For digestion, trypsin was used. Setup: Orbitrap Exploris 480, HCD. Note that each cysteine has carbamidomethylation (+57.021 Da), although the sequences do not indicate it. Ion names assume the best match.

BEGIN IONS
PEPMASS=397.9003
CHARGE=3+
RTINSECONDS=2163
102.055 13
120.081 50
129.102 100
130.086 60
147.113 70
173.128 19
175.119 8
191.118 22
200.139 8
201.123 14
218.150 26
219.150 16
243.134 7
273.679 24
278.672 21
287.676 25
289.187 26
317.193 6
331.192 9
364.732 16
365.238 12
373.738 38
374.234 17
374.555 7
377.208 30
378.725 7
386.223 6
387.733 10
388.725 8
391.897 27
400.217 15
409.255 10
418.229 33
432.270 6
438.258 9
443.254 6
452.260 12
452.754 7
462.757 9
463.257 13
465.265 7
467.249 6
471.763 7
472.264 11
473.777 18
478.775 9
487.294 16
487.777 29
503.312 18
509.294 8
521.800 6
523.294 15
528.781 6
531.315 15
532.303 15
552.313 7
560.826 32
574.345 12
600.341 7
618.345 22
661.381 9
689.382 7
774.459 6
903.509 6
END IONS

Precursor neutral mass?
First m/z − 1.00728, then × 3: 1190.679 Da.

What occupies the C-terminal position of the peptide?
Lysine [K].

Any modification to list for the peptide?
No modification to report.

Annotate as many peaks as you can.
  147.113 y1
  218.150 y2
  289.187 y3
  418.229 y4
  531.315 y5
  618.345 y6
  689.382 y7
  487.294 y9++
  560.826 y10++
  503.312 b4
  574.345 b5
  287.676 b5++
  661.381 b6
  331.192 b6++
  774.459 b7
  387.733 b7++
  903.509 b8
  452.260 b8++
  487.777 b9++
  523.294 b10++
  129.102 y1-H2O
  130.086 y1-NH3
  200.139 y2-H2O
  201.123 y2-NH3
  400.217 y4-H2O
  600.341 y6-H2O
  552.313 y10-NH3++
  278.672 b5-H2O++
  378.725 b7-H2O++
  443.254 b8-H2O++
  478.775 b9-H2O++
  191.118 a2
  391.897 precursor-H2O+++
  243.134 LE internal
  432.270 FRK internal
  102.055 immonium E
  120.081 immonium F

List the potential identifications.
AFRKASLEAAK
ID confidence: secure, 99%

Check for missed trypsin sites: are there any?
2, after R3 and K4.

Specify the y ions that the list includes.
y1, y2, y3, y4, y5, y6, y7, y9 and y10.